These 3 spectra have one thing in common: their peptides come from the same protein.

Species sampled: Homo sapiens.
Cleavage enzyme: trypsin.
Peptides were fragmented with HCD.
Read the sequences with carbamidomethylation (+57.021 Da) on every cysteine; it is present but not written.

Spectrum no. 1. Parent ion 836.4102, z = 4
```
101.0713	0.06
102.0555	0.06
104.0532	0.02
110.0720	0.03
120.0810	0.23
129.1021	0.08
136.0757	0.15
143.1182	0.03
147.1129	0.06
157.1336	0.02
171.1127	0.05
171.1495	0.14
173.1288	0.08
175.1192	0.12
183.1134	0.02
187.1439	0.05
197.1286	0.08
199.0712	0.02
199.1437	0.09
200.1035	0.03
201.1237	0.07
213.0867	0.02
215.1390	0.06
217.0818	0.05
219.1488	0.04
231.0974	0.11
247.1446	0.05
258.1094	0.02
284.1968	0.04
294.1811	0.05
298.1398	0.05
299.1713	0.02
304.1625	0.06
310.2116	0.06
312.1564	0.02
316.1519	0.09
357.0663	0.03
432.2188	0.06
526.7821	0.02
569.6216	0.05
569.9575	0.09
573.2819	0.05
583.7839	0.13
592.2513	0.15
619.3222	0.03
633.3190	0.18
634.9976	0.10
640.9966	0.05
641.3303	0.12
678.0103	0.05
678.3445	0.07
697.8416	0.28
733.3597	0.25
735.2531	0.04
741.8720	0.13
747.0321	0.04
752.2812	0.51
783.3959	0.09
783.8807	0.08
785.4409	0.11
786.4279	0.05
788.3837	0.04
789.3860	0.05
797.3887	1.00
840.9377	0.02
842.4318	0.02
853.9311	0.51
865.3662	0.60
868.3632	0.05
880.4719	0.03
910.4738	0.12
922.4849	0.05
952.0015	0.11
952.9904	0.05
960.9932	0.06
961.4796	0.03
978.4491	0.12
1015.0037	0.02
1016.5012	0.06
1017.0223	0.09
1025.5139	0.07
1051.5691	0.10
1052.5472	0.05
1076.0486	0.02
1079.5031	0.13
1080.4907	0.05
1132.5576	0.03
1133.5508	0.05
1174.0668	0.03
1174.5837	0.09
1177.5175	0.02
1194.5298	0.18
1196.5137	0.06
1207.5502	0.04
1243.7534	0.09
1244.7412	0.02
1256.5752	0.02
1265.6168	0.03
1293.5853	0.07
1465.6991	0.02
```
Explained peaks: 175.1192 [y1+], 304.1625 [y2+], 432.2188 [y3+], 592.2513 [y4+], 752.2812 [y5+], 865.3662 [y6+], 978.4491 [y7+], 1079.5031 [y8+], 1194.5298 [y9+], 1293.5853 [y10+], 573.2819 [b5+], 785.4409 [b7+], 922.4849 [b8+], 583.7839 [b10++], 1265.6168 [b11+], 633.3190 [b11++], 697.8416 [b12++], 1465.6991 [b13+], 733.3597 [b13++], 797.3887 [b14++], 853.9311 [b15++], 569.6216 [b15+++], 910.4738 [b16++], 960.9932 [b17++], 640.9966 [b17+++], 1025.5139 [b18++], 1132.5576 [b20++], 735.2531 [y5-NH3+], 788.3837 [b14-H2O++], 952.0015 [b17-H2O++], 1016.5012 [b18-H2O++], 1174.5837 [b21-NH3++], 143.1182 [internal GI-CO], 171.1127 [internal GI], 187.1439 [internal LT-CO], 197.1286 [internal LT-H2O], 199.0712 [internal DT-H2O], 200.1035 [internal AQ], 213.0867 [internal TE-H2O], 215.1390 [internal LT], 217.0818 [internal DT], 231.0974 [internal TE], 258.1094 [internal QE], 298.1398 [internal VDT-H2O], 316.1519 [internal VDT], 101.0713 [imm. Q], 102.0555 [imm. E], 104.0532 [imm. M], 110.0720 [imm. H], 569.9575 [b15+++ M+1], 641.3303 [b17+++ M+1]
Possible peptides:
- RMGIDLVHDEVEAQLLTEVDTILCCQER: very high, 99%

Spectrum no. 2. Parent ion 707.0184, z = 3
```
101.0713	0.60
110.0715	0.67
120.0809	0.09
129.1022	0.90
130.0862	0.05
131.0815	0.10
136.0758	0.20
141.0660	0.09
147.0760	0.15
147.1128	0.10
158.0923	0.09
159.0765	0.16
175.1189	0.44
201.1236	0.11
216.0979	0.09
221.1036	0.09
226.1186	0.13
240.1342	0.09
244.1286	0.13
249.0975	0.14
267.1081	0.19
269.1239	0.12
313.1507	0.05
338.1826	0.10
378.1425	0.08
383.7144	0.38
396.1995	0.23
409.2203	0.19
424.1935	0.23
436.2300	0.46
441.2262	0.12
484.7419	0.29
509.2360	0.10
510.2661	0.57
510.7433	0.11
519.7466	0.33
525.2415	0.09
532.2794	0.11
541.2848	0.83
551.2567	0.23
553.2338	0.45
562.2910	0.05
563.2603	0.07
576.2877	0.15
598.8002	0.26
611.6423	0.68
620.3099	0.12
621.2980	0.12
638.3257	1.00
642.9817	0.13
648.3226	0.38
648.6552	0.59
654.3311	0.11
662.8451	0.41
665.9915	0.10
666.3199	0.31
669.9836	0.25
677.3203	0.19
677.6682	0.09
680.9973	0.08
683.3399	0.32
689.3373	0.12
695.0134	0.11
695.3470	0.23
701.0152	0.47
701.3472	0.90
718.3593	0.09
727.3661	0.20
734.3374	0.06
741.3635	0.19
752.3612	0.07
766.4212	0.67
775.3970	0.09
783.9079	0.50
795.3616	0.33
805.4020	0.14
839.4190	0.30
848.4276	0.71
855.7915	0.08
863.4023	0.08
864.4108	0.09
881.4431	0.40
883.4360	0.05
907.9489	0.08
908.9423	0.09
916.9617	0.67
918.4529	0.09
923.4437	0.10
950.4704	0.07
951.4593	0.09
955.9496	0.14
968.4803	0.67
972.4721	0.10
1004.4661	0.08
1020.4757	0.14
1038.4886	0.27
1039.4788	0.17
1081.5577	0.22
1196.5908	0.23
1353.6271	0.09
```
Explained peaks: 175.1189 [y1+], 338.1826 [y2+], 409.2203 [y3+], 510.2661 [y4+], 638.3257 [y5+], 766.4212 [y6+], 383.7144 [y6++], 881.4431 [y7+], 441.2262 [y7++], 968.4803 [y8+], 484.7419 [y8++], 1081.5577 [y9+], 541.2848 [y9++], 1196.5908 [y10+], 598.8002 [y10++], 662.8451 [y11++], 727.3661 [y12++], 783.9079 [y13++], 848.4276 [y14++], 916.9617 [y15++], 611.6423 [y15+++], 683.3399 [y17+++], 159.0765 [b2+], 424.1935 [b4+], 553.2338 [b5+], 666.3199 [b6+], 795.3616 [b7+], 1038.4886 [b9+], 519.7466 [b9++], 576.2877 [b10++], 1353.6271 [b12+], 677.3203 [b12++], 741.3635 [b13++], 805.4020 [b14++], 158.0923 [y1-NH3+], 620.3099 [y5-H2O+], 621.2980 [y5-NH3+], 864.4108 [y7-NH3+], 950.4704 [y8-H2O+], 951.4593 [y8-NH3+], 532.2794 [y9-H2O++], 654.3311 [y11-NH3++], 718.3593 [y12-H2O++], 775.3970 [y13-NH3++], 839.4190 [y14-H2O++], 907.9489 [y15-H2O++], 972.4721 [y16-NH3++], 141.0660 [b2-H2O+], 269.1239 [b3-H2O+], 1020.4757 [b9-H2O+], 510.7433 [b9-H2O++], 131.0815 [a2+], 396.1995 [a4+], 525.2415 [a5+], 701.0152 [parent-H2O+++], 701.3472 [parent-NH3+++], 201.1236 [internal LS], 216.0979 [internal SQ], 244.1286 [internal KD], 249.0975 [internal HE-H2O], 267.1081 [internal HE], 509.2360 [internal HELE], 101.0713 [imm. Q], 110.0715 [imm. H], 136.0758 [imm. Y]
Possible peptides:
- ASQHELEKDLSDKQTAYR: very high, 99%

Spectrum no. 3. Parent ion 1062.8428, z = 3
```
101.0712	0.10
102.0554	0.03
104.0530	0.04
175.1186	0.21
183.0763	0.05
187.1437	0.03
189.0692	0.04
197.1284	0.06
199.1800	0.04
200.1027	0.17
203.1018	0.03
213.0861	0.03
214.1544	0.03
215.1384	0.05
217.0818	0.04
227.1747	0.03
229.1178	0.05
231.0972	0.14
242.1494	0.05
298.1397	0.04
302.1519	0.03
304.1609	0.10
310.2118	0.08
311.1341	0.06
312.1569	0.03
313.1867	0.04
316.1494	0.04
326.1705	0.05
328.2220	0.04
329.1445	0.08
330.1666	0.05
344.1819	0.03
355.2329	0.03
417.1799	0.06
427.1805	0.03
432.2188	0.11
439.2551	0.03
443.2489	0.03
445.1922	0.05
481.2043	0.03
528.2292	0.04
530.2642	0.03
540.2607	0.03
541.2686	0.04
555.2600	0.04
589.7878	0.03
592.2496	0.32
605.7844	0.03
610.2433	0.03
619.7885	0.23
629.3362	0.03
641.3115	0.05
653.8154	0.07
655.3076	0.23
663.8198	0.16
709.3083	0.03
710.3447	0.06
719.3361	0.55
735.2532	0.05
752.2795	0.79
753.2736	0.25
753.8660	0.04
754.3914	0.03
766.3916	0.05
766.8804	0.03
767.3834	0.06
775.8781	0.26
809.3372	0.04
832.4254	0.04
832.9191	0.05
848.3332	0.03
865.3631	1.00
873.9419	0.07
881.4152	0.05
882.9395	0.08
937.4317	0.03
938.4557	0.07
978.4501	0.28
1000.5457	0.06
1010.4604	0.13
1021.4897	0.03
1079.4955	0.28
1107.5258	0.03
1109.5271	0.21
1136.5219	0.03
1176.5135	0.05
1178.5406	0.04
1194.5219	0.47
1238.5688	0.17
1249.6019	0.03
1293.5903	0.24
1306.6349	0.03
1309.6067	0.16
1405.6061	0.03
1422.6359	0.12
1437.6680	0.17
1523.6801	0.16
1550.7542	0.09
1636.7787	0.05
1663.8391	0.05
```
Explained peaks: 175.1186 [y1+], 304.1609 [y2+], 432.2188 [y3+], 592.2496 [y4+], 752.2795 [y5+], 865.3631 [y6+], 978.4501 [y7+], 1079.4955 [y8+], 1194.5219 [y9+], 1293.5903 [y10+], 1422.6359 [y11+], 1523.6801 [y12+], 189.0692 [b2+], 302.1519 [b3+], 417.1799 [b4+], 530.2642 [b5+], 629.3362 [b6+], 766.3916 [b7+], 881.4152 [b8+], 1010.4604 [b9+], 1109.5271 [b10+], 1238.5688 [b11+], 619.7885 [b11++], 1309.6067 [b12+], 655.3076 [b12++], 1437.6680 [b13+], 719.3361 [b13++], 1550.7542 [b14+], 775.8781 [b14++], 1663.8391 [b15+], 832.4254 [b15++], 882.9395 [b16++], 735.2532 [y5-NH3+], 848.3332 [y6-NH3+], 1176.5135 [y9-H2O+], 1405.6061 [y11-NH3+], 766.8804 [b14-H2O++], 873.9419 [b16-H2O++], 938.4557 [b17-H2O++], 187.1437 [internal LT-CO], 197.1284 [internal LT-H2O], 199.1800 [internal LL-CO], 200.1027 [internal AQ], 203.1018 [internal TE-CO], 213.0861 [internal TE-H2O], 214.1544 [internal QL-CO], 215.1384 [internal LT], 217.0818 [internal DT], 227.1747 [internal LL], 229.1178 [internal ID], 231.0972 [internal TE], 242.1494 [internal QL], 298.1397 [internal VDT-H2O], 310.2118 [internal LLT-H2O], 311.1341 [internal EAQ-H2O], 312.1569 [internal TEV-H2O], 313.1867 [internal AQL], 316.1494 [internal VDT], 326.1705 [internal LTE-H2O], 328.2220 [internal LLT], 329.1445 [internal EAQ], 330.1666 [internal TEV], 344.1819 [internal LTE], 355.2329 [internal QLL], 443.2489 [internal LTEV], 445.1922 [internal TEVD], 481.2043 [internal VHDE], 101.0712 [imm. Q], 102.0554 [imm. E], 104.0530 [imm. M], 767.3834 [b14-H2O++ M+1]
Possible peptides:
- MGIDLVHDEVEAQLLTEVDTILCCQER: very high, 99%

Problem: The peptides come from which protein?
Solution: Tektin-3 (TEKT3, Q9BXF9).

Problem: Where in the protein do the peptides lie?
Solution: RMGIDLVHDEVEAQLLTEVDTILCCQER (205-232), MGIDLVHDEVEAQLLTEVDTILCCQER (206-232), ASQHELEKDLSDKQTAYR (249-266).

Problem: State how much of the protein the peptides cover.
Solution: 46 out of 490 residues (9%).